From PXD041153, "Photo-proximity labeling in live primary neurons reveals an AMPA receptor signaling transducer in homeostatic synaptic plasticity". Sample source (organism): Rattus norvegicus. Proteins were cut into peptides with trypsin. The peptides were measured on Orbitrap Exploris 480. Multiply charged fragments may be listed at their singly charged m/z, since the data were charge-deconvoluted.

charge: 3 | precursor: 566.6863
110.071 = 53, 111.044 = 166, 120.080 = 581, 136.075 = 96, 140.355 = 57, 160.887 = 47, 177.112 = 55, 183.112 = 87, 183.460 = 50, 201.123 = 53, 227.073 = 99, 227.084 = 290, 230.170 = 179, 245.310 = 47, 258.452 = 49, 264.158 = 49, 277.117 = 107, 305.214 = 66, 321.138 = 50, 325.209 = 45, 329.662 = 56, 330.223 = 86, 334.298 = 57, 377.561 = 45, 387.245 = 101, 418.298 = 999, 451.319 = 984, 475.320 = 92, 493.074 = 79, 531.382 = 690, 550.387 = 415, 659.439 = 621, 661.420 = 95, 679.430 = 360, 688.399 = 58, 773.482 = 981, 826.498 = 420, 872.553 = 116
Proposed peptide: (tmtpro)-LIQNVFEVK(tmtpro)
Certainty: 0.99
Mods: a TMTpro tag on the N-terminus and a TMTpro tag on K9; Theoretical neutral mass: 1697.0373 Da; Precursor mass error: -0.1 ppm; Intensity explained: 76%; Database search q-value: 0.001; Protein's organism: Rattus norvegicus
What each peak is:
110.071 = 53 [?], 111.044 = 166 [?], 120.080 = 581 [F immonium], 136.075 = 96 [?], 140.355 = 57 [?], 160.887 = 47 [?], 177.112 = 55 [?], 183.112 = 87 [?], 183.460 = 50 [?], 201.123 = 53 [?], 227.073 = 99 [?], 227.084 = 290 [?], 230.170 = 179 [?], 245.310 = 47 [?], 258.452 = 49 [?], 264.158 = 49 [?], 277.117 = 107 [FE internal], 305.214 = 66 [whole tag], 321.138 = 50 [?], 325.209 = 45 [?], 329.662 = 56 [?], 330.223 = 86 [?], 334.298 = 57 [?], 377.561 = 45 [?], 387.245 = 101 [?], 418.298 = 999 [b(1)], 451.319 = 984 [y(1)], 475.320 = 92 [?], 493.074 = 79 [?], 531.382 = 690 [b(2)], 550.387 = 415 [y(2)], 659.439 = 621 [b(3)], 661.420 = 95 [y(3)-H2O], 679.430 = 360 [y(3)], 688.399 = 58 [?], 773.482 = 981 [b(4)], 826.498 = 420 [y(4)], 872.553 = 116 [b(5)]